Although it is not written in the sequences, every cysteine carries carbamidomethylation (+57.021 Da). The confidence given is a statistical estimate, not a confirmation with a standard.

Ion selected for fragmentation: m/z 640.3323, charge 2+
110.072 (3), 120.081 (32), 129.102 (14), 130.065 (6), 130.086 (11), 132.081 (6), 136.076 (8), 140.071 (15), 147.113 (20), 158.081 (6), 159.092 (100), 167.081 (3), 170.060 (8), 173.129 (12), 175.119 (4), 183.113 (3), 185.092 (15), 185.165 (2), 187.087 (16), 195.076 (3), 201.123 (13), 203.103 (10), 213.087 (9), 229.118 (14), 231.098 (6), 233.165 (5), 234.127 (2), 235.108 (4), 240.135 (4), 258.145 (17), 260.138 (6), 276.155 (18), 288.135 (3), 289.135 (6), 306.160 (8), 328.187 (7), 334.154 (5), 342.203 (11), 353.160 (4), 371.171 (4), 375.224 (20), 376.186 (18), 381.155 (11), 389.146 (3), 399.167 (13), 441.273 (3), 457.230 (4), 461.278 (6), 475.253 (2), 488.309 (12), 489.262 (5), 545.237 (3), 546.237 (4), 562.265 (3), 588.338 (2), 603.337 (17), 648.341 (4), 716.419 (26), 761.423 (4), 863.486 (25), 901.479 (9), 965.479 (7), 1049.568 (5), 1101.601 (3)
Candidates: {"ETWFLDIVEK": "near certain, 99%"}
Modified residues: none; Theoretical neutral mass: 1278.6496 Da; Matched intensity: 69%; Precursor neutral mass: 1278.650 Da; Stretches of unproven order: E1-T2
Identified fragments:
147.11  y1 +K
276.16  y2 +E
375.22  y3 +V
488.31  y4 +I
603.34  y5 +D
716.42  y6 +L
863.49  y7 +F
1049.57  y8 +W
231.10  b2 +ET
129.10  y1-H2O
130.09  y1-NH3
258.15  y2-H2O
213.09  b2-H2O
399.17  b3-H2O
546.24  b4-H2O
203.10  a2
201.12  int. LD-CO
229.12  int. LD
260.14  int. TW-CO
288.14  int. TW
306.16  int. WF-CO
328.19  int. DIV
334.15  int. WF
342.20  int. LDI
376.19  int. FLD
441.27  int. LDIV
457.23  int. DIVE
562.27  int. WFLD
120.08  imm(F)
159.09  imm(W)

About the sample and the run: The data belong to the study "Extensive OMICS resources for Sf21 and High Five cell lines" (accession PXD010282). Species listed for the study: Spodoptera frugiperda and Trichoplusia ni. Conditions of this sample: strain: Sf21; material: cells; extract: tryptic peptides, high pH reversed-phase prefractionated; method: MaxQuant Andromeda peak list, HCD FTMS. Proteins were cut into peptides with trypsin. These are deconvoluted peaks, so an ion of higher charge, the precursor included, can appear at its 1+ m/z.